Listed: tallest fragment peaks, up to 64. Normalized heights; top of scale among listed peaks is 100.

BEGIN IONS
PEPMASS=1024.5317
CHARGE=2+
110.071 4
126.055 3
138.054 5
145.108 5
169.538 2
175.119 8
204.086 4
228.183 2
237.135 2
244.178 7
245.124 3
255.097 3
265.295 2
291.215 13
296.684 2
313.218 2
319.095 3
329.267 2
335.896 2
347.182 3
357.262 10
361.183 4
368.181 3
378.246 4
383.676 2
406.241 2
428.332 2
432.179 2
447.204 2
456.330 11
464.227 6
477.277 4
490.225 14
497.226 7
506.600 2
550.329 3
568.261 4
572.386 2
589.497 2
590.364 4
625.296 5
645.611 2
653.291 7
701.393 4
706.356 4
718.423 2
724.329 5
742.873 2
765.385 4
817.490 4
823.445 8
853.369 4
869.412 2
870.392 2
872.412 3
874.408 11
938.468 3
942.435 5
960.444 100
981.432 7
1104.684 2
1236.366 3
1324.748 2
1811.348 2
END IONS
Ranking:
1. [iTRAQ4plex]-SEEYAEQLHVQLADK[iTRAQ4plex], 99%
Mods: an iTRAQ 4-plex tag on the N-terminus and an iTRAQ 4-plex tag on K15
Matched intensity: 25%
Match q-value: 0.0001
Interpreted peaks:
  291.215 y_1
  406.241 y_2
  477.277 y_3
  590.364 y_4
  718.423 y_5
  817.490 y_6
  1324.748 y_10
  361.183 b_2
  490.225 b_3
  653.291 b_4
  724.329 b_5
  853.369 b_6
  981.432 b_7
  701.393 y_5-NH3
  625.296 a_4
  110.071 Imm-H
  145.108 intact tag

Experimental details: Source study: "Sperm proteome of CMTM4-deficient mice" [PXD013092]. Species sampled: Mus musculus. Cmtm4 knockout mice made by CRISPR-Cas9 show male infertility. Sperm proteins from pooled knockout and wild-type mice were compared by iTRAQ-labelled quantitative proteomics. Conditions of this sample: material: sperm; itraq mix: Cmtm4 knockout and wild type. The enzyme used for digestion was trypsin. Instrument | Q Exactive.